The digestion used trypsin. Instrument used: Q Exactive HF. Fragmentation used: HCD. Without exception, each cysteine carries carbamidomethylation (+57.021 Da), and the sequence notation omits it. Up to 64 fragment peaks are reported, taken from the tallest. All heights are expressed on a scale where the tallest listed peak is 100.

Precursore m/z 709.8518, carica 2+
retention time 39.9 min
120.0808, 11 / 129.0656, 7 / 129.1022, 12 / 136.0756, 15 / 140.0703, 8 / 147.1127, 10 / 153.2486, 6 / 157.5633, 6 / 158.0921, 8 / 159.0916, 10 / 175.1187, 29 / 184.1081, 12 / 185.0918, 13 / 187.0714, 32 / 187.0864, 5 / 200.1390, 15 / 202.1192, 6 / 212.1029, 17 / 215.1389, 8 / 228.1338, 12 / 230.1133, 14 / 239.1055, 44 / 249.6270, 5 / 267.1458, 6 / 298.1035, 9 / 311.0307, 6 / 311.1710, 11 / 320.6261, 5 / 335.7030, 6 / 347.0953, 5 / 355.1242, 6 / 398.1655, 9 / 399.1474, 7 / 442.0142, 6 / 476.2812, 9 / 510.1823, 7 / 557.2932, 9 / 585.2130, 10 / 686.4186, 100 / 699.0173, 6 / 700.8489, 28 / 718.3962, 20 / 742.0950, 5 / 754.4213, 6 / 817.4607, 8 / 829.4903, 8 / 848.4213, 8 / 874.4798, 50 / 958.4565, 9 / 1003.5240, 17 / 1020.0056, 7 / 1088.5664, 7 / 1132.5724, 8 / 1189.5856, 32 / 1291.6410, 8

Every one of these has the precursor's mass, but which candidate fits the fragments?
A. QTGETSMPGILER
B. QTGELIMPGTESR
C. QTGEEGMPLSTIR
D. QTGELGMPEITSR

The answer is C, QTGEEGMPLSTIR. Totals of matched b and y ions: 5 for A, 5 for B, 9 for C and 6 for D.

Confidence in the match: very high, 99%
Marked peaks: {"y1 +R": 175.1187, "y4 +STI": 476.2812, "y6 +PL": 686.4186, "y7 +M": 817.4607, "y8 +G": 874.4798, "y9 +E": 1003.5240, "y10 +E": 1132.5724, "y11 +G": 1189.5856, "b2 +QT": 230.1133, "y1-NH3": 158.0921, "b2-H2O": 212.1029, "b4-H2O": 398.1655, "b4-NH3": 399.1474, "b6-NH3": 585.2130, "a2": 202.1192, "parent-H2O²⁺": 700.8489, "int(GE)": 187.0714, "int(TI)": 215.1389}